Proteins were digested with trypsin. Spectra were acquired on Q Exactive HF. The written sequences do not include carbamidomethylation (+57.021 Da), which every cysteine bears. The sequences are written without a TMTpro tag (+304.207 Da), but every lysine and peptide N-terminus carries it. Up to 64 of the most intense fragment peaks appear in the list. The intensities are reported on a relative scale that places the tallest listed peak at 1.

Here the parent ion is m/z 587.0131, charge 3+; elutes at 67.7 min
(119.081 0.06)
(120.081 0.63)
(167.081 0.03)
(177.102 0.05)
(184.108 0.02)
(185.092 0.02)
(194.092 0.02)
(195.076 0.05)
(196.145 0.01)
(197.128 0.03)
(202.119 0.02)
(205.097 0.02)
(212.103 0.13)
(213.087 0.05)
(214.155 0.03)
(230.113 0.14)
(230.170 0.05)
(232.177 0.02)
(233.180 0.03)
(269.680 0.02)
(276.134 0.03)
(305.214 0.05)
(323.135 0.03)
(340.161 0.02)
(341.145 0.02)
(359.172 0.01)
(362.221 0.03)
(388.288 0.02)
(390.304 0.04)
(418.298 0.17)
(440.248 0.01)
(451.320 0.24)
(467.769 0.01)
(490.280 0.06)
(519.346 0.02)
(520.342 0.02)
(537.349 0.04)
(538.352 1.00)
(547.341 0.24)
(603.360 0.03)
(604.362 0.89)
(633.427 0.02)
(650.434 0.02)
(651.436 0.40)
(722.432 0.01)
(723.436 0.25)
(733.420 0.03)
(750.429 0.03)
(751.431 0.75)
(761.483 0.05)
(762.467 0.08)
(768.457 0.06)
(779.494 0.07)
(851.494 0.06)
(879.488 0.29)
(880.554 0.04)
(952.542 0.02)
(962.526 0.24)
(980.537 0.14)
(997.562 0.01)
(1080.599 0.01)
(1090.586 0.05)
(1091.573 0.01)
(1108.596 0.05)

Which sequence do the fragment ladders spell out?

Precursor at m/z 587.0131 and 3+, hence neutral mass 1758.017 Da.

y ions read from the C-terminal end; the starting point is water plus a proton (19.018):
y1 451.320: +432.302 = K(+304.21)
y2 538.352: +87.032 = S
y3 651.436: +113.084 = L/I
y4 779.494: +128.058 = Q
Remainder from the last y ion to MH+: 979.53 = a stretch of undetermined residues

For the b series, read from the N-terminus and start from a proton (1.007):
b1 418.298: +417.291 = L/I with the terminal +304.21
b2 547.341: +129.043 = E
b3 604.362: +57.021 = G
b4 751.431: +147.069 = F
b5 879.488: +128.057 = Q
b6 980.537: +101.049 = T
b7 1108.596: +128.059 = Q
Last b ion to MH+ minus water: 632.42 = a stretch of undetermined residues

The peptide assignment is LEGFQTQISK, for which the calculated mass is 1758.017 Da. Note that the steps do not separate L from I.

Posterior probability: 99%
Fragment assignments:
- 120.081: imm. F
- 177.102: int. GF-CO
- 202.119: int. QT-CO
- 205.097: int. GF
- 212.103: int. QT-H2O
- 230.113: int. QT
- 269.680: y2²⁺
- 276.134: int. FQ
- 305.214: cleaved tag
- 390.304: a1
- 418.298: b1
- 451.320: y1
- 519.346: a2
- 520.342: y2-H2O
- 538.352: y2
- 547.341: b2
- 604.362: b3
- 633.427: y3-H2O
- 651.436: y3
- 723.436: a4
- 733.420: b4-H2O
- 751.431: b4
- 761.483: y4-H2O
- 762.467: y4-NH3
- 779.494: y4
- 851.494: a5
- 879.488: b5
- 952.542: a6
- 962.526: b6-H2O
- 980.537: b6
- 1080.599: a7
- 1090.586: b7-H2O
- 1091.573: b7-NH3
- 1108.596: b7